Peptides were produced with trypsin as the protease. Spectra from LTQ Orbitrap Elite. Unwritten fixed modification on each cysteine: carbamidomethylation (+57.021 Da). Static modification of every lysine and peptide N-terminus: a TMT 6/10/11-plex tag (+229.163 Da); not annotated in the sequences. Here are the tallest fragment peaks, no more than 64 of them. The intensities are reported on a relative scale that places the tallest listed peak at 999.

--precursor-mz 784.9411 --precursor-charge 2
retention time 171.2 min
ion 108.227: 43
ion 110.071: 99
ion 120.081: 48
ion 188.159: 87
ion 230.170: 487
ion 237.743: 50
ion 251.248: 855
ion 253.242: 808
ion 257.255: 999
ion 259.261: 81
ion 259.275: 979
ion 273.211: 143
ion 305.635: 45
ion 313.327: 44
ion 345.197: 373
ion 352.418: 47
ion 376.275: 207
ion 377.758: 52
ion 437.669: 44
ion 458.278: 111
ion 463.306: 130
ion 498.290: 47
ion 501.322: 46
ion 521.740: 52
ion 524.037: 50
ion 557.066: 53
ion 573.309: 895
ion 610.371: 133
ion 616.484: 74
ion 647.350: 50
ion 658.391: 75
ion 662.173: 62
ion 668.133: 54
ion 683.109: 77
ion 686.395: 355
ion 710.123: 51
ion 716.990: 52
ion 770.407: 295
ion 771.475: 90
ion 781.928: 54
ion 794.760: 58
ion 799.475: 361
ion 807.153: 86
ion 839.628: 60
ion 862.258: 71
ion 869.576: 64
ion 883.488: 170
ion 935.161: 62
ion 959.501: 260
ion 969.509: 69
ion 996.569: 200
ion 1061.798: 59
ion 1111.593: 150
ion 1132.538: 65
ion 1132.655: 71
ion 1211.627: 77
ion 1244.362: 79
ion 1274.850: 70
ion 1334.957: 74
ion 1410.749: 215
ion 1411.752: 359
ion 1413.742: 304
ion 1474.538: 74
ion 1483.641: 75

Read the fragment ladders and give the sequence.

The precursor has m/z 784.9411 and charge 2+, which gives a neutral mass of 1567.868 Da.

y fragments, read from the C-terminus, starting with one water and one proton (19.018):
y1 376.275: +357.257 = K(+229.16)
y2 463.306: +87.031 = S
y3 610.371: +147.065 = F
y4 770.407: +160.036 = C(+57.02)
y5 883.488: +113.081 = L/I
y6 996.569: +113.081 = L/I
y7 1111.593: +115.024 = D
Going from the last y ion to the whole peptide (MH+): 457.28 = maybe D + L/I, or E + V, after taking off the terminal +229.16; order not shown

b series from the N-terminal end, starting value H+ (1.007):
b1 345.197: +344.190 = D with the terminal +229.16
b2 458.278: +113.081 = L/I
b3 573.309: +115.031 = D
b4 686.395: +113.086 = L/I
b5 799.475: +113.080 = L/I
b6 959.501: +160.026 = C(+57.02)
Interval from the last b ion to the full peptide (MH+ less H2O): 591.36 = an unassigned stretch

Peptide matched to the spectrum: DIDLLCFSK, computed mass 1567.869 Da. The masses do not tell L from I, so that choice is not read from the ladders.

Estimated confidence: very high, 99%
Ions assigned: imm F at 120.081, tag ion at 230.170, b1 at 345.197, y1 at 376.275, b2 at 458.278, y2 at 463.306, b3 at 573.309, y3 at 610.371, a4 at 658.391, b4 at 686.395, y4 at 770.407, a5 at 771.475, b5 at 799.475, y5 at 883.488, b6 at 959.501, y6 at 996.569, y7 at 1111.593